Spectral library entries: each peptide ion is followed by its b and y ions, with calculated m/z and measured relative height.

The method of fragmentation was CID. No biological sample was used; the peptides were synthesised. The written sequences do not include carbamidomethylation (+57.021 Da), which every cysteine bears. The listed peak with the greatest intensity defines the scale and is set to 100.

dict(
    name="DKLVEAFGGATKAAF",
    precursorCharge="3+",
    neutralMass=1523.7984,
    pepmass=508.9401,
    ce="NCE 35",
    MZ=[166.086, 179.110, 237.123, 244.129, 269.155, 293.166, 308.160, 328.684, 333.184, 357.213, 361.695, 402.219, 430.729, 435.229, 436.255, 456.282, 459.240, 470.748, 494.759, 535.269, 537.303, 545.282, 585.324, 608.340, 609.330, 641.346, 644.848, 656.361, 665.362, 680.367, 705.393, 722.383, 803.430, 860.451, 869.452, 917.473, 940.489, 988.510],
    rel_int=[18, 1, 3, 1, 1, 1, 1, 1, 3, 1, 7, 9, 12, 24, 13, 4, 8, 7, 16, 5, 11, 6, 5, 8, 7, 6, 8, 10, 7, 100, 3, 9, 7, 2, 1, 1, 1, 1],
    ion=["y1", "b3++", "y2", "b2", "y5++", "b5++", "y3", "b6++", "y7++", "b3", "y8++", "b7++", "b8++", "y9++", "y4", "b4", "b9++", "y10++", "b10++", "y11++", "y5", "b11++", "b5", "y6", "b12++", "y13++", "b13++", "b6", "y7", "b14++", "y14++", "y8", "b7", "b8", "y9", "b9", "y10", "b10"]
)

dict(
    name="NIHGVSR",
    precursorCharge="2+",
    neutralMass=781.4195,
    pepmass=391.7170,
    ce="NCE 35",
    MZ=[175.119, 228.134, 261.145, 262.151, 278.154, 334.696, 361.219, 365.193, 418.241, 422.215, 521.283, 555.300, 608.315, 668.384],
    rel_int=[1, 7, 1, 3, 100, 8, 2, 16, 34, 1, 2, 50, 1, 1],
    ion=["y1", "b2", "b5++", "y2", "y5++", "y6++", "y3", "b3", "y4", "b4", "b5", "y5", "b6", "y6"]
)

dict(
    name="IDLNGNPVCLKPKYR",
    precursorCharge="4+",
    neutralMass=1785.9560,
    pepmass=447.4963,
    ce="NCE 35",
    MZ=[156.097, 175.119, 188.448, 229.118, 231.147, 268.841, 282.169, 322.185, 338.182, 342.202, 346.216, 355.208, 387.558, 402.758, 425.573, 456.245, 466.277, 482.773, 483.934, 513.267, 520.289, 532.308, 563.330, 580.834, 627.310, 637.856, 661.350, 666.366, 691.425, 723.388, 724.362, 725.398, 804.509, 823.431, 837.443, 964.540],
    rel_int=[1, 1, 1, 16, 1, 2, 2, 1, 1, 3, 1, 1, 42, 3, 2, 2, 2, 58, 8, 3, 100, 4, 2, 50, 9, 2, 1, 9, 1, 8, 3, 2, 1, 1, 1, 1],
    ion=["y3+++", "y1", "y4+++", "b2", "y5+++", "y6+++", "y4++", "y7+++", "y2", "b3", "y5++", "y8+++", "y9+++", "y6++", "y10+++", "b4", "y3", "y7++", "b13+++", "b5", "y13+++", "y8++", "y4", "y9++", "b6", "y10++", "b12++", "y11++", "y5", "y12++", "b7", "b13++", "y6", "b8", "y14++", "y7"]
)

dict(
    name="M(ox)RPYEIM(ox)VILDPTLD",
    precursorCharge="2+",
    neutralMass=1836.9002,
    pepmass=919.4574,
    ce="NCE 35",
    MZ=[304.144, 348.177, 401.197, 445.229, 477.215, 526.749, 560.256, 564.260, 583.291, 639.833, 673.340, 693.302, 697.346, 745.873, 786.424, 796.397, 806.387, 845.940, 852.939, 885.493, 953.422, 1032.528, 1052.490, 1145.612, 1165.574, 1274.655, 1278.658, 1393.685, 1437.718, 1490.738, 1534.771, 1591.786],
    rel_int=[1, 1, 1, 69, 1, 5, 30, 2, 5, 5, 22, 5, 16, 5, 32, 28, 9, 2, 65, 7, 8, 5, 37, 3, 46, 1, 60, 100, 1, 1, 3, 1],
    ion=["b2", "y3", "b3", "y4", "b7++", "b8++", "y5", "b4", "b9++", "b10++", "y6", "b5", "b11++", "b12++", "y7", "b13++", "b6", "y14++", "b14++", "y8", "b7", "y9", "b8", "y10", "b9", "y11", "b10", "b11", "y12", "b12", "y13", "b13"]
)

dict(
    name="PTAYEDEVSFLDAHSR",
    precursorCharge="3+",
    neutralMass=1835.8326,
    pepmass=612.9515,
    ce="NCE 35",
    MZ=[199.108, 200.109, 235.627, 262.151, 270.145, 293.141, 349.683, 399.210, 423.217, 433.208, 466.733, 470.247, 516.267, 562.251, 580.788, 585.274, 638.302, 677.278, 698.358, 702.823, 784.355, 788.352, 806.320, 819.873, 831.868, 845.426, 870.397, 905.389, 932.458, 992.421, 1031.527, 1139.489, 1160.569, 1252.573, 1275.596, 1367.600],
    rel_int=[3, 2, 2, 7, 4, 2, 4, 9, 5, 4, 11, 9, 7, 3, 12, 43, 8, 5, 17, 15, 34, 31, 11, 100, 3, 13, 52, 9, 19, 6, 4, 2, 1, 1, 1, 1],
    ion=["b2", "y3++", "y4++", "y2", "b3", "y5++", "y6++", "y3", "y7++", "b4", "y8++", "y4", "y9++", "b5", "y10++", "y5", "y11++", "b6", "y6", "y12++", "y13++", "b14++", "b7", "y14++", "b15++", "y7", "y15++", "b8", "y8", "b9", "y9", "b10", "y10", "b11", "y11", "b12"]
)

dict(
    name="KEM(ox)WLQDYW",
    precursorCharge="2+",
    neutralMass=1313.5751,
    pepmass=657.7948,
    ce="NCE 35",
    MZ=[205.097, 258.145, 296.133, 352.675, 368.160, 405.180, 474.218, 483.187, 555.750, 591.260, 611.246, 704.344, 724.330, 832.402, 910.409, 947.429, 1057.445, 1110.492, 1186.487],
    rel_int=[22, 1, 1, 1, 16, 9, 3, 15, 21, 15, 28, 40, 9, 47, 8, 29, 2, 100, 1],
    ion=["y1", "b2", "b4++", "b5++", "y2", "b3", "b7++", "y3", "b8++", "b4", "y4", "b5", "y5", "b6", "y6", "b7", "y7", "b8", "y8"]
)

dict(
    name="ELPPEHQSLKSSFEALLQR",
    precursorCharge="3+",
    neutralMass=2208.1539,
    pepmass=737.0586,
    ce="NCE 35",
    MZ=[243.134, 265.176, 303.178, 340.187, 352.174, 365.216, 416.203, 416.262, 437.239, 438.751, 459.719, 482.267, 516.261, 525.783, 529.346, 566.282, 580.309, 589.830, 600.383, 623.825, 667.341, 689.888, 703.341, 729.425, 740.875, 753.917, 805.396, 822.447, 840.915, 876.494, 886.968, 897.457, 918.432, 935.495, 963.526, 984.021, 1018.028, 1031.516, 1050.558, 1159.611, 1291.737, 1378.769],
    rel_int=[5, 1, 8, 2, 1, 1, 12, 12, 2, 3, 12, 3, 2, 6, 11, 4, 5, 11, 21, 9, 9, 21, 21, 58, 1, 13, 6, 19, 10, 19, 12, 18, 10, 24, 18, 100, 5, 10, 22, 4, 2, 1],
    ion=["b2", "y4++", "y2", "b3", "b6++", "y6++", "b7++", "y3", "b4", "y7++", "b8++", "y8++", "b9++", "y9++", "y4", "b5", "b10++", "y10++", "y5", "b11++", "b12++", "y12++", "b6", "y6", "b13++", "y13++", "b14++", "y14++", "b15++", "y7", "y15++", "b16++", "b8", "y16++", "y8", "y17++", "b18++", "b9", "y9", "b10", "y11", "y12"]
)

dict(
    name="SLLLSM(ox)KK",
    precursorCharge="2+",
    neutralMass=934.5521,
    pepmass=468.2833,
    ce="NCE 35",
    MZ=[147.113, 201.123, 255.141, 275.208, 311.683, 314.207, 368.225, 395.231, 422.243, 424.767, 427.292, 509.275, 514.324, 622.359, 661.359, 735.443, 789.454, 848.527],
    rel_int=[2, 35, 1, 2, 2, 33, 100, 1, 6, 10, 10, 52, 1, 73, 1, 77, 4, 1],
    ion=["y1", "b2", "y4++", "y2", "y5++", "b3", "y6++", "b7++", "y3", "y7++", "b4", "y4", "b5", "y5", "b6", "y6", "b7", "y7"]
)

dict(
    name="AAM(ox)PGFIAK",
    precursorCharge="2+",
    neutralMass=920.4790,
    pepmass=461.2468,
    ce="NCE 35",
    MZ=[143.081, 147.113, 218.150, 268.166, 290.117, 316.692, 331.234, 387.170, 390.210, 425.728, 444.191, 478.302, 535.324, 591.260, 632.377, 704.344, 775.381, 779.412, 850.449],
    rel_int=[1, 1, 2, 1, 18, 1, 3, 1, 82, 7, 1, 1, 2, 2, 100, 2, 2, 10, 1],
    ion=["b2", "y1", "y2", "y5++", "b3", "y6++", "y3", "b4", "y7++", "y8++", "b5", "y4", "y5", "b6", "y6", "b7", "b8", "y7", "y8"]
)